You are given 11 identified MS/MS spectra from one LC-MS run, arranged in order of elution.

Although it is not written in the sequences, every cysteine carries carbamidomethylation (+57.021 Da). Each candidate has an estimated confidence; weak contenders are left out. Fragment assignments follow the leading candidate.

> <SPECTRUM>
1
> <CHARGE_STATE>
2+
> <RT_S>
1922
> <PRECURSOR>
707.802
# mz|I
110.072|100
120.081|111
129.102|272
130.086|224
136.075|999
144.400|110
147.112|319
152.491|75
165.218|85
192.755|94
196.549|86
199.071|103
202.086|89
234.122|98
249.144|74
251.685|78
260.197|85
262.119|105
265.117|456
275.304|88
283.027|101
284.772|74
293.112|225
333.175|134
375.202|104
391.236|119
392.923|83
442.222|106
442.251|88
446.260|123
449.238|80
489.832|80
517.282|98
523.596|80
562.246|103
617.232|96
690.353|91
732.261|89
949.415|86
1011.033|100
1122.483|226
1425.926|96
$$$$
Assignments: 147.112 = y1, 260.197 = y2, 391.236 = y3, 1122.483 = y10, 293.112 = b2, 129.102 = y1-H2O, 130.086 = y1-NH3, 265.117 = a2, 110.072 = H immonium, 136.075 = Y immonium
Shortlist:
* YESSSSHMDMLK	very likely, 90%
Theoretical neutral mass: 1413.5905 Da
Precursor neutral mass: 1413.589 Da

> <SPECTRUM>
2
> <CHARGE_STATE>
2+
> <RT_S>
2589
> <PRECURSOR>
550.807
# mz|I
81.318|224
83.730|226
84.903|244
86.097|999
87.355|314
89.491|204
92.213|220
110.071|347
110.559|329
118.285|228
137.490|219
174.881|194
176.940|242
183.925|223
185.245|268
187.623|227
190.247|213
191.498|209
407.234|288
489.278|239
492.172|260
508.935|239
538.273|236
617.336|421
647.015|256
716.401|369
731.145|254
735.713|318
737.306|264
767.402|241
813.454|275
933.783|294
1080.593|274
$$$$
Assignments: 489.278 = y4, 617.336 = y5, 716.401 = y6, 813.454 = y7, 407.234 = y7^2, 86.097 = L/I immonium
Shortlist:
* LSSPVQINSR	very likely, 90%
Theoretical neutral mass: 1099.5986 Da
Precursor neutral mass: 1099.599 Da

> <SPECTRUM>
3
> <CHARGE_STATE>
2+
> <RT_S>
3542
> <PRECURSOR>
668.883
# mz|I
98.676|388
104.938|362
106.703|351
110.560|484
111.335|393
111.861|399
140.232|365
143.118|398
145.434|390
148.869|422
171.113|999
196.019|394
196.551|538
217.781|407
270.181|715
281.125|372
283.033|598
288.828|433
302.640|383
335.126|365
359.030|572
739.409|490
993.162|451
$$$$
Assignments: 739.409 = y7, 171.113 = b2, 270.181 = b3, 143.118 = a2
Shortlist:
* AVVINTPNNPIGK	very likely, 90%
Theoretical neutral mass: 1335.7510 Da
Precursor neutral mass: 1335.751 Da

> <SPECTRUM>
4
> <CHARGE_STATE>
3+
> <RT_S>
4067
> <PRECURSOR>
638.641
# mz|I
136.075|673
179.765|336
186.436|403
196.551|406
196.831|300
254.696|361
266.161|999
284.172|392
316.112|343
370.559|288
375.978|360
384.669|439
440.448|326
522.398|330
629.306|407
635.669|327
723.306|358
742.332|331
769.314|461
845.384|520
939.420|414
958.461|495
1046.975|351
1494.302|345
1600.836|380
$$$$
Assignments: 284.172 = y2, 629.306 = y5, 845.384 = y7, 958.461 = y8, 266.161 = y2-H2O, 769.314 = b6-NH3, 384.669 = b6-H2O^2, 939.420 = b8-NH3, 136.075 = Y immonium
Shortlist:
* QYLDHEVALSEDMVHK	very likely, 90%
Theoretical neutral mass: 1912.8989 Da
Precursor neutral mass: 1912.901 Da

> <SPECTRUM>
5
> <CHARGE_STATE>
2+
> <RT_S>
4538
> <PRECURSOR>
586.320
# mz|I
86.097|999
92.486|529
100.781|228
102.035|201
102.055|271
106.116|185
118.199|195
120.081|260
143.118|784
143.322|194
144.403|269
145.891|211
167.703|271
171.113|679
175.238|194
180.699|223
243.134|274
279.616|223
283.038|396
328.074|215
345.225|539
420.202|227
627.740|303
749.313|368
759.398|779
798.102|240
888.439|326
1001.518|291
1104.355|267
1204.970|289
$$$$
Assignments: 345.225 = y3, 759.398 = y7, 888.439 = y8, 1001.518 = y9, 171.113 = b2, 143.118 = a2, 243.134 = internal LE, 86.097 = L/I immonium, 102.055 = E immonium
Shortlist:
* AVLEGELDGIR	very likely, 90%
Theoretical neutral mass: 1170.6245 Da
Precursor neutral mass: 1170.625 Da

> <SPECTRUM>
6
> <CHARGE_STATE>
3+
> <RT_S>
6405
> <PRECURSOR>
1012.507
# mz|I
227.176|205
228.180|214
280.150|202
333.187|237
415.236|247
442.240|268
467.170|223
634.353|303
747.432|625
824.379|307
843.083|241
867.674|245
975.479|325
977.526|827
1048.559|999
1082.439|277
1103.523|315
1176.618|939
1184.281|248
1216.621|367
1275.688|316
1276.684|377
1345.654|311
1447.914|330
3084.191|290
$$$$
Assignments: 333.187 = y3, 634.353 = y6, 747.432 = y7, 977.526 = y9, 1048.559 = y10, 1176.618 = y11, 1275.688 = y12, 975.479 = b9, 1103.523 = b10, 1216.621 = b11, 1345.654 = b12, 1276.684 = y12 M+1
Shortlist:
* LSSSESRIDQLETENAVQATELTSLGTR	very likely, 90%
Theoretical neutral mass: 3034.5055 Da
Precursor neutral mass: 3034.499 Da

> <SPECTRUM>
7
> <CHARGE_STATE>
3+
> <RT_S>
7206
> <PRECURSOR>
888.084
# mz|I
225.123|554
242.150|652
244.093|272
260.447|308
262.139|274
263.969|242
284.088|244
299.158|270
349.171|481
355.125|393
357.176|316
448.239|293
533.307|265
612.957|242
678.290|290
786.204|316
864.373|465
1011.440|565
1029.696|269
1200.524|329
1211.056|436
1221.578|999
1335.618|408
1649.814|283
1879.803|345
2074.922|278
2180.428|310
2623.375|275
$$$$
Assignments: 262.139 = y2, 349.171 = y3, 448.239 = y4, 678.290 = y6, 864.373 = y7, 1011.440 = y8, 1221.578 = y10, 1335.618 = y11, 1211.056 = y22^2, 242.150 = b2, 225.123 = b2-NH3, 244.093 = internal GDA, 357.176 = internal GDAL
Shortlist:
* LQGDALSVGGYEHNPIFWDDVSDK	very likely, 90%
Theoretical neutral mass: 2661.2347 Da
Precursor neutral mass: 2661.230 Da

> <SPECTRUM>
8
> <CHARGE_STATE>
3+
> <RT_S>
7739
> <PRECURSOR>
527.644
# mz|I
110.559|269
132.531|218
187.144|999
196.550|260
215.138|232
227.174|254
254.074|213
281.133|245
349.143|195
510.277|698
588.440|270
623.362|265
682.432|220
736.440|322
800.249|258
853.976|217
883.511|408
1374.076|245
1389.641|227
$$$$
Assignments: 510.277 = y4, 623.362 = y5, 736.440 = y6, 883.511 = y7, 215.138 = b2, 187.144 = a2, 227.174 = internal LL
Shortlist:
* TLLLEQFILPHTR	very likely, 90%
Theoretical neutral mass: 1579.9086 Da
Precursor neutral mass: 1579.910 Da

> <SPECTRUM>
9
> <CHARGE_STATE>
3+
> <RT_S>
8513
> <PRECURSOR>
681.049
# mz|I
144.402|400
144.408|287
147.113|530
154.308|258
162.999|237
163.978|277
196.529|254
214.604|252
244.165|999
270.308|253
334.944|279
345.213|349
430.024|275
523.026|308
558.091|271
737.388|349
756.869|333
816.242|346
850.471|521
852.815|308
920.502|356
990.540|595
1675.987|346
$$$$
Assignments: 147.113 = y1, 244.165 = y2, 345.213 = y3, 920.502 = y8, 737.388 = b8, 850.471 = b9, 990.540 = b11-H2O
Shortlist:
* ASLLASHGIASLALDYLTPK	very likely, 90%
Theoretical neutral mass: 2040.1255 Da
Precursor neutral mass: 2040.125 Da

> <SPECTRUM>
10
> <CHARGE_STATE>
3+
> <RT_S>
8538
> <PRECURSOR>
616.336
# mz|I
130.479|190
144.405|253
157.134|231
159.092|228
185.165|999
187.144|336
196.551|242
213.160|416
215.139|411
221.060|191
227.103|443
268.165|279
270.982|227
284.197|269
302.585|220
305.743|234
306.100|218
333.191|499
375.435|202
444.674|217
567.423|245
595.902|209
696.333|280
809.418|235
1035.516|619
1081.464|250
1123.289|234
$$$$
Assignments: 333.191 = y2, 696.333 = y5, 809.418 = y6, 1035.516 = y8, 213.160 = b2, 284.197 = b3, 185.165 = a2, 187.144 = internal IT-CO, 215.139 = internal IT, 227.103 = internal PE, 159.092 = W immonium
Shortlist:
* IVAITLNSPELFSEWK	very likely, 90%
Theoretical neutral mass: 1845.9877 Da
Precursor neutral mass: 1845.986 Da

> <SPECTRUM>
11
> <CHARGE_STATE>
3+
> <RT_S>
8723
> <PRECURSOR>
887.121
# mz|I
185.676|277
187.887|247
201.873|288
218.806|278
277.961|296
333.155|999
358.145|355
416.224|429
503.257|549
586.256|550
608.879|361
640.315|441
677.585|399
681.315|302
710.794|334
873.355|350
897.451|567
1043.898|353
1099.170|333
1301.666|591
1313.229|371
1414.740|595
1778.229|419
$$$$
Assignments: 416.224 = y4, 503.257 = y5, 640.315 = y6, 897.451 = y9, 1301.666 = y12, 1414.740 = y13, 333.155 = b3, 358.145 = internal PME, 586.256 = internal PMEID
Shortlist:
* FGQITPMEIDILYQLSGLHSPSGR	very likely, 90%
Theoretical neutral mass: 2658.3476 Da
Precursor neutral mass: 2658.341 Da

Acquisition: Sample source (organism): Sparus aurata. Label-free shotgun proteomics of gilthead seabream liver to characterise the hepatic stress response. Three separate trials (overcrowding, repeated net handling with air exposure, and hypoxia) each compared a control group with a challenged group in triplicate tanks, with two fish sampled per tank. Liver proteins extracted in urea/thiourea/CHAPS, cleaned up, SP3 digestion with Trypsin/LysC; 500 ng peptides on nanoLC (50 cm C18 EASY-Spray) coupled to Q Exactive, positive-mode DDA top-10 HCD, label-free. The sample: material: liver; trial: hypoxia; time: 48 h. The peptides come from proteins digested with trypsin. Instrument used: Q Exactive.